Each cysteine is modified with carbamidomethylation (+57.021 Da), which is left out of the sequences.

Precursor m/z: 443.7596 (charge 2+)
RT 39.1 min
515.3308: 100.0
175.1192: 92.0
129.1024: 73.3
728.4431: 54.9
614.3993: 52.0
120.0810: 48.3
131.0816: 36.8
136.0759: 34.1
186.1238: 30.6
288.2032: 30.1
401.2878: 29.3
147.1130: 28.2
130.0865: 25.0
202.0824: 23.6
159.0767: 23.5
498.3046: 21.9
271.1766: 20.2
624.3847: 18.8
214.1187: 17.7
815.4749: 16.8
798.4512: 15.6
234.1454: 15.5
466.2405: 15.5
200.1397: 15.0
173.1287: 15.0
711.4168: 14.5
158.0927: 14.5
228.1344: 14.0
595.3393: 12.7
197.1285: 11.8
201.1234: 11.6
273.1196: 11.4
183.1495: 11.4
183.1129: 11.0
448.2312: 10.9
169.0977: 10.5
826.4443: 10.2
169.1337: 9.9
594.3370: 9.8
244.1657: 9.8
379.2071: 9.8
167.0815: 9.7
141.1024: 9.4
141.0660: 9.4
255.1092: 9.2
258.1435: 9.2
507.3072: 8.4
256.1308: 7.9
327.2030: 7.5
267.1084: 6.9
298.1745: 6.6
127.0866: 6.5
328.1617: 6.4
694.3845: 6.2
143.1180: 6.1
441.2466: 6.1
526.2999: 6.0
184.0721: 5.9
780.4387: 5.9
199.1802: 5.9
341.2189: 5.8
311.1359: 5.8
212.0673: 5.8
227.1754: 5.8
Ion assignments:
ion	m/z
y1	175.12
y2	288.20
y3	401.29
y4	515.33
y5	614.40
y6	728.44
y7	815.47
b2	159.08
b3	273.12
y1-NH3	158.09
y2-NH3	271.18
y4-NH3	498.30
y6-NH3	711.42
y7-NH3	798.45
b2-H2O	141.07
b3-H2O	255.11
b7-H2O	694.38
a2	131.08
int SN-H2O	184.07
int NV-CO	186.12
int LL-CO	199.18
int NL-CO	200.14
int SN	202.08
int NV	214.12
int LL	227.18
int NL	228.13
int VNL	327.20
int NVN	328.16
int NLL	341.22
int NVNL	441.25
Potential peptides:
  ASNVNLLR 99%
Modified residues: none
Formula: C37H67N13O12
Calculated mass: 885.5032 Da
Precursor error: +1.6 ppm
Explained intensity: 59%
Bonds covered: 7 of 7
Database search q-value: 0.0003
Taxon: Treponema denticola
Observed mass: 885.505 Da

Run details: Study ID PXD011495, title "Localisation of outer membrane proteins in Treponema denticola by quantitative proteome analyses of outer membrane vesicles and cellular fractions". This sample is of Treponema denticola ATCC 35405 origin. Sample conditions: strain: ATCC 35405. Enzymatic digestion was performed using trypsin. Fragmentation by HCD; spectra measured on Q Exactive.